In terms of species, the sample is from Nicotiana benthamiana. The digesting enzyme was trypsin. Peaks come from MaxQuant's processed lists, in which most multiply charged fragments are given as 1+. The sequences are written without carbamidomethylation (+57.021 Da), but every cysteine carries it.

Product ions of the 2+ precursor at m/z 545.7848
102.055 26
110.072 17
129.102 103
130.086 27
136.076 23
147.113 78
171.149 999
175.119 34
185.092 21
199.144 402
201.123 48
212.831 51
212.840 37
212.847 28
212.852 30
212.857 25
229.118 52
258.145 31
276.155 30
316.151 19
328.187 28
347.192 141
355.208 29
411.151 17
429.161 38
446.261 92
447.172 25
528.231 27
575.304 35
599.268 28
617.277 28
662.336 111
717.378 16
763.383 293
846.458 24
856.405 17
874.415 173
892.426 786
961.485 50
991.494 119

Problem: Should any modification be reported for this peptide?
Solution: No, none.

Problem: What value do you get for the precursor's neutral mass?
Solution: 1089.555 Da; that is (m/z − 1.00728) times 2.

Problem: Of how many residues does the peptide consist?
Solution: 10 residues long.

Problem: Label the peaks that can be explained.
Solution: 171.149 a2, 892.426 y8, 199.144 b2, 763.383 y7, 874.415 y8-H2O, 347.192 y3, 991.494 y9, 662.336 y6, 129.102 y1-H2O, 446.261 y4, 147.113 y1, 229.118 internal-VE, 201.123 internal-VE-CO, 575.304 y5, 258.145 y2-H2O, 276.155 y2, 328.187 b3, 130.086 y1-NH3, 102.055 imm(E), 447.172 internal-ETSE, 316.151 internal-SEV

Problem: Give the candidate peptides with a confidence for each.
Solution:
1) VVETSEVAEK	0.99

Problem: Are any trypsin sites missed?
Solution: No missed cleavages.